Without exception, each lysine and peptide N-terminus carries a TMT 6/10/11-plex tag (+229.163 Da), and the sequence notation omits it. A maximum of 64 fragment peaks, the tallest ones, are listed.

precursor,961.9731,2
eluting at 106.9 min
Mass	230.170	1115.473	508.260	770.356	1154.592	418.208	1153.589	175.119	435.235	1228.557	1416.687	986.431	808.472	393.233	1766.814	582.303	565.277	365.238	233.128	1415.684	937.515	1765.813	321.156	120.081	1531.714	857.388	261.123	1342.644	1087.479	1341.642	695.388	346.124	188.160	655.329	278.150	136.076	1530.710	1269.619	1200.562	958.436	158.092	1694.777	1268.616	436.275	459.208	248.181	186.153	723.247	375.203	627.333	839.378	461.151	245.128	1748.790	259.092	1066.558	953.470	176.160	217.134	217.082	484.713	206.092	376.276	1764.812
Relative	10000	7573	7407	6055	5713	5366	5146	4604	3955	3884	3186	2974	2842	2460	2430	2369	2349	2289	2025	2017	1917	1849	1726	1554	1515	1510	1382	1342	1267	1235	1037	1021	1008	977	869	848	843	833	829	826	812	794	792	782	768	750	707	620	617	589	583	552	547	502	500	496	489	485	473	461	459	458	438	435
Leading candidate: YDFDSEELIFPYR [confident, 99%]
Mods: only the fixed ones
Elemental formula: C88[13C]4H128N17[15N]O27
Calculated mass: 1921.9301 Da
Protein: Carboxylic ester hydrolase (alpha-Est7, Q9VIB5)
Precursor neutral mass: 1921.932 Da
Stretches of unproven order: P11-Y12
Fragment matches:
m/z 120.081: immonium F
m/z 136.076: immonium Y
m/z 158.092: y1-NH3
m/z 175.119: y1
m/z 217.082: int. SE
m/z 217.134: int. FP-CO
m/z 230.170: cleaved tag
m/z 233.128: int. PY-CO
m/z 245.128: int. FP
m/z 259.092: int. EE
m/z 261.123: int. PY
m/z 321.156: y2-NH3
m/z 346.124: int. SEE
m/z 365.238: a1
m/z 393.233: b1
m/z 418.208: y3-NH3
m/z 435.235: y3
m/z 459.208: int. SEEL
m/z 461.151: int. DSEE
m/z 508.260: b2
m/z 565.277: y4-NH3
m/z 582.303: y4
m/z 627.333: a3
m/z 655.329: b3
m/z 695.388: y5
m/z 770.356: b4
m/z 808.472: y6
m/z 839.378: b5-H2O
m/z 857.388: b5
m/z 937.515: y7
m/z 958.436: a6
m/z 986.431: b6
m/z 1066.558: y8
m/z 1087.479: a7
m/z 1115.473: b7
m/z 1153.589: y9
m/z 1154.592: y9 M+1
m/z 1200.562: a8
m/z 1228.557: b8
m/z 1268.616: y10
m/z 1269.619: y10 M+1
m/z 1341.642: b9
m/z 1342.644: b9 M+1
m/z 1415.684: y11
m/z 1416.687: y11 M+1
m/z 1530.710: y12
m/z 1531.714: y12 M+1

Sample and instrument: Material from Drosophila melanogaster was analysed. Proteolysis: trypsin. Precursors were fragmented using HCD; instrument: Orbitrap Fusion.